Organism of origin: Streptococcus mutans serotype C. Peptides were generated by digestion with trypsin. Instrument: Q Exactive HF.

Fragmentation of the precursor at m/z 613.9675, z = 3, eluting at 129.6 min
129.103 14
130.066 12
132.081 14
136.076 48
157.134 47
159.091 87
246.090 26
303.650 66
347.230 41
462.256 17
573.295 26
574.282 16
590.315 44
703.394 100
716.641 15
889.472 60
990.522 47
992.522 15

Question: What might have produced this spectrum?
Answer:
#1 MNYQEALTWIQDSLK: 99%

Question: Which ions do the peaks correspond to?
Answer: {"y1-18": 129.103, "Imm-Y": 136.076, "Imm-W": 159.091, "b2": 246.090, "y3": 347.230, "y4": 462.256, "y5-17": 573.295, "y5": 590.315, "y6": 703.394, "y7": 889.472, "y8": 990.522}

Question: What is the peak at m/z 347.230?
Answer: m/z 347.230 is assigned as y3, that is, the last 3 residues (SLK), charge 1+.

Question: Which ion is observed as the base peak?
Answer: What appears at m/z 703.394 is y6, namely the last 6 residues (IQDSLK), charge 1+.

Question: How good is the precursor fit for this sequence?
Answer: The error is -3.6 ppm, given a calculated m/z of 613.9697.